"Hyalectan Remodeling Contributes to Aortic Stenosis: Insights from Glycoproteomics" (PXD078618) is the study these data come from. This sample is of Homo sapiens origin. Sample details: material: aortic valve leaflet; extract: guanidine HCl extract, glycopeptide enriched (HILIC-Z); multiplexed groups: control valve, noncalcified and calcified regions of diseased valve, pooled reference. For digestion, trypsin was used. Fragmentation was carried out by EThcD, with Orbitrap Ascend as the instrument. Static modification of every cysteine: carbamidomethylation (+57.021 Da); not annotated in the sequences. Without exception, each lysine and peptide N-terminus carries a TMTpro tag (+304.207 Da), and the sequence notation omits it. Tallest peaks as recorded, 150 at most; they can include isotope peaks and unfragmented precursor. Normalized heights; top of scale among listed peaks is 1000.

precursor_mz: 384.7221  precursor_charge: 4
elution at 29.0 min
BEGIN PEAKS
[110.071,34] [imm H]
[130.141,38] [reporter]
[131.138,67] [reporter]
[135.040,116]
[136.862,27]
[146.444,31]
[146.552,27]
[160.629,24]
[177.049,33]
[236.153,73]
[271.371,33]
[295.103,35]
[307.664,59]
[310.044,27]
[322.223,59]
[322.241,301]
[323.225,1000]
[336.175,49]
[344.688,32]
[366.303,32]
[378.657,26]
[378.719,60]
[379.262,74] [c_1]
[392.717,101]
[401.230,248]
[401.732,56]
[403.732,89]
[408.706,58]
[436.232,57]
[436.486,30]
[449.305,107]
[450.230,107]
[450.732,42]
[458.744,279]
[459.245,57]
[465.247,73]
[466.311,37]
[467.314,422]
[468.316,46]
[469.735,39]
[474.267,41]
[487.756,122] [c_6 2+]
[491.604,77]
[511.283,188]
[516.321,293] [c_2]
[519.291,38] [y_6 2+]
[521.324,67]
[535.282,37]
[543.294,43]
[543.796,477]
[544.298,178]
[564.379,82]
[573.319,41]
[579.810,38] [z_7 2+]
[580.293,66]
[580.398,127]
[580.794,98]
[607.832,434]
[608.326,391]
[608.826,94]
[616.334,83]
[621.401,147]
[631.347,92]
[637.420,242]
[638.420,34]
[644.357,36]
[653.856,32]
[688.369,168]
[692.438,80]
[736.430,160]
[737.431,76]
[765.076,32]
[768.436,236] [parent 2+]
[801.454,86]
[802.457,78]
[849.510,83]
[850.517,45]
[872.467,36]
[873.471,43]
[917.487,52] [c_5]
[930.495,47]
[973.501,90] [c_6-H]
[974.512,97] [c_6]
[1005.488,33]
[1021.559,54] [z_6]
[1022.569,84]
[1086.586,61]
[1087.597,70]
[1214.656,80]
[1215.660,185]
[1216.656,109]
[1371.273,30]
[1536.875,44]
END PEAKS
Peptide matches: {"GHCQLGQK": "75%", "none of these": "25%"}